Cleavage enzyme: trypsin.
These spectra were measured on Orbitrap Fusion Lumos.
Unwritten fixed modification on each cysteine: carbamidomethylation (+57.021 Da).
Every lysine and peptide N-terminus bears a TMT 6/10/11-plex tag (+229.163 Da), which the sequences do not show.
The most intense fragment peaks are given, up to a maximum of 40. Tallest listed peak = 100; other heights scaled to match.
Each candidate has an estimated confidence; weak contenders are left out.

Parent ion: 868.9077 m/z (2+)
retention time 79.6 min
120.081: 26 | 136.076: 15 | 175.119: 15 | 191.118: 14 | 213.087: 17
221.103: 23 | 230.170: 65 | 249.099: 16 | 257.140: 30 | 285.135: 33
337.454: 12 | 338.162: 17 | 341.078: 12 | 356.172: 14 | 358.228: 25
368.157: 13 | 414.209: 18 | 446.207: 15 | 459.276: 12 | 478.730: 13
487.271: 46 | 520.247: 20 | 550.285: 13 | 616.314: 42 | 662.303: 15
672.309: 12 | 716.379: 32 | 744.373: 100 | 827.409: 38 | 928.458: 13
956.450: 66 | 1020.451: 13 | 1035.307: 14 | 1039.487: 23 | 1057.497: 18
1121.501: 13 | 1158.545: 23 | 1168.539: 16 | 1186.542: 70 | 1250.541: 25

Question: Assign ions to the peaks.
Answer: {"358.228": "b1 +Q", "487.271": "b2 +E", "616.314": "b3 +E", "744.373": "b4 +Q", "1020.451": "b6 +M(ox)E", "1121.501": "b7 +T", "1250.541": "b8 +E", "1057.497": "y9-CH4SO", "1186.542": "y10-CH4SO", "827.409": "b5-CH4SO", "956.450": "b6-CH4SO", "459.276": "a2", "716.379": "a4", "356.172": "int(HFA)", "368.157": "int(TEH)", "120.081": "Imm-F", "230.170": "intact tag"}

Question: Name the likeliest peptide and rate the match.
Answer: {"QEEQM(ox)ETEHFAL": "99%"}

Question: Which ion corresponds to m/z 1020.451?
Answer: m/z 1020.451 represents b6, namely the first 6 residues (QEEQME), charge 1+.

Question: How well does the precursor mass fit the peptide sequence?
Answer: The computed m/z is 868.9036; the error is therefore +4.7 ppm.

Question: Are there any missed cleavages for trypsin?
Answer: It has none.

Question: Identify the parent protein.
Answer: PC4 and SFRS1-interacting protein (Psip1, A2BI12), residues 316 to 327.